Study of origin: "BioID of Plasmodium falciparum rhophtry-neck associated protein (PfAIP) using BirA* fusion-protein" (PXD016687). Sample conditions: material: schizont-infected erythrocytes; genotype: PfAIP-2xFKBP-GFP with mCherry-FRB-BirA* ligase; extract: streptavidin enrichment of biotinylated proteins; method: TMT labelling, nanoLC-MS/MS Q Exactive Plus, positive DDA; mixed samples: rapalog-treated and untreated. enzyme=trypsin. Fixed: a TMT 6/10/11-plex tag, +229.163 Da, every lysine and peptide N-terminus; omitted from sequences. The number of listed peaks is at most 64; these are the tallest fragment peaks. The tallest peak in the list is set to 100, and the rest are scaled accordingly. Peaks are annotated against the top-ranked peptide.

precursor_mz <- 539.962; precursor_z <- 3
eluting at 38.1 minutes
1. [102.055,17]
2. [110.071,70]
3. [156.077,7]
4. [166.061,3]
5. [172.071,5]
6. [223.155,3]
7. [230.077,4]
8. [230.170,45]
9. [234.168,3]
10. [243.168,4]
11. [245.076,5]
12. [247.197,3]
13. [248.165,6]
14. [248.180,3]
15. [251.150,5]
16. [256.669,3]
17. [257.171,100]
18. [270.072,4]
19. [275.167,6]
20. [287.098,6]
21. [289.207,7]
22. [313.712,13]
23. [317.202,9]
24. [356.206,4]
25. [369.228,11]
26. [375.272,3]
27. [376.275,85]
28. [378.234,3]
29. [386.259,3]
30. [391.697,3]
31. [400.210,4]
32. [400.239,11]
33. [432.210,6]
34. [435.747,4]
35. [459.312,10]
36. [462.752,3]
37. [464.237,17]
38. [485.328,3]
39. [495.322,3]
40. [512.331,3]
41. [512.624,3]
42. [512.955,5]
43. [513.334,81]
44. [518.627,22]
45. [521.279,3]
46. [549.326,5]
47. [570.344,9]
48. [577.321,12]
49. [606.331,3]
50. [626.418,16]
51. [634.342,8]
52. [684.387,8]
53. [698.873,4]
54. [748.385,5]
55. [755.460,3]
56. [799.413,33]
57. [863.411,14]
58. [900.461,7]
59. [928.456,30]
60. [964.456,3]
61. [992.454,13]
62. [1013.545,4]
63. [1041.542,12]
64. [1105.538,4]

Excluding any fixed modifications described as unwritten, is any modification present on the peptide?
Yes. Present: oxidation on M2.

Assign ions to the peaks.
| m/z | ion |
|---|---|
| 376.275 | y(1) |
| 513.334 | y(2) |
| 257.171 | y(2)^2+ |
| 626.418 | y(3) |
| 313.712 | y(3)^2+ |
| 755.460 | y(4) |
| 378.234 | y(4)^2+ |
| 435.747 | y(5)^2+ |
| 1041.542 | y(7) |
| 521.279 | y(7)^2+ |
| 317.202 | b(1) |
| 464.237 | b(2) |
| 577.321 | b(3) |
| 634.342 | b(4) |
| 748.385 | b(5) |
| 863.411 | b(6) |
| 992.454 | b(7) |
| 1105.538 | b(8) |
| 495.322 | y(2)-H2O |
| 369.228 | y(4)-H2O^2+ |
| 400.239 | b(2)-CH4SO |
| 570.344 | b(4)-CH4SO |
| 684.387 | b(5)-CH4SO |
| 799.413 | b(6)-CH4SO |
| 928.456 | b(7)-CH4SO |
| 289.207 | a(1) |
| 549.326 | a(3) |
| 964.456 | a(7) |
| 518.627 | precursor-CH4SO^3+ |
| 172.071 | internal GN |
| 223.155 | internal LH-CO |
| 230.077 | internal ND |
| 245.076 | internal DE |
| 251.150 | internal LH |
| 287.098 | internal GND |
| 102.055 | imm E |
| 110.071 | imm H |
| 230.170 | tag ion |

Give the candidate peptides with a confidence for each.
SM[Oxidation]IGNDELHK
Assignment confidence: very strong

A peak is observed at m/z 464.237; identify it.
m/z 464.237, ion b(2), the first 2 residues (SM), charge 1+.